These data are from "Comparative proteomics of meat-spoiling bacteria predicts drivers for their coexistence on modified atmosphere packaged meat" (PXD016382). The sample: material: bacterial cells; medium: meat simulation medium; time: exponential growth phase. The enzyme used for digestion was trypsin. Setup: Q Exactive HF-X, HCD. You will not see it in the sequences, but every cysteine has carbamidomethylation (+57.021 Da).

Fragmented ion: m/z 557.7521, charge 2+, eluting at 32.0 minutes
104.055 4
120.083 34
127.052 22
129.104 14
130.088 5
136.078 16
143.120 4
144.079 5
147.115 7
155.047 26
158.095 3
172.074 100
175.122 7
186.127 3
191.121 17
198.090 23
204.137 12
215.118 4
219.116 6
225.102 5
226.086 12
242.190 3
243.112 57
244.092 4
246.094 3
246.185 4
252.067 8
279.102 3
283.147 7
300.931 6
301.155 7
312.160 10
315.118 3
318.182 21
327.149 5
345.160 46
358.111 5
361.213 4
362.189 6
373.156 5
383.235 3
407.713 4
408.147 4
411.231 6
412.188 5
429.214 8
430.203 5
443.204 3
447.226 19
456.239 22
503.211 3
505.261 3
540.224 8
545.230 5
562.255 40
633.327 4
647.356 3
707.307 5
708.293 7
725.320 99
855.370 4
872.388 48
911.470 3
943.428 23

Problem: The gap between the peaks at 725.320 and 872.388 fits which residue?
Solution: Between the peaks lies a gap of 147.068, matching phenylalanine (F), for which the residue mass is 147.068.

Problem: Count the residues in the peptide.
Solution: Length: 10 residues.

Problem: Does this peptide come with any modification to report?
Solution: No, none.

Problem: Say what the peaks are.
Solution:
ion	m/z
y1	147.115
y2	204.137
y3	318.182
y4	447.226
y5	562.255
y6	725.320
y7	872.388
y8	943.428
b2	172.074
b3	243.112
y1-H2O	129.104
y1-NH3	130.088
y2-H2O	186.127
y3-NH3	301.155
y4-H2O	429.214
y4-NH3	430.203
y5-NH3	545.230
y6-H2O	707.307
y6-NH3	708.293
y7-NH3	855.370
b2-NH3	155.047
b3-H2O	225.102
b3-NH3	226.086
b4-NH3	373.156
a2	144.079
a3	215.118
int AF-CO	191.121
int AF	219.116
int YD	279.102
int YDE	408.147
immonium F	120.083
immonium Y	136.078

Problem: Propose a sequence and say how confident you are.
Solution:
* GNAFYDENGK (high, 99%)

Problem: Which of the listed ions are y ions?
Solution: y1, y2, y3, y4, y5, y6, y7 and y8.

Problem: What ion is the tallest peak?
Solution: The annotation at m/z 172.074 is b2, which stands for the first 2 residues (GN), charge 1+.

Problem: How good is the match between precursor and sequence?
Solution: That is an error of +15.2 ppm, since the calculated m/z is 557.7436.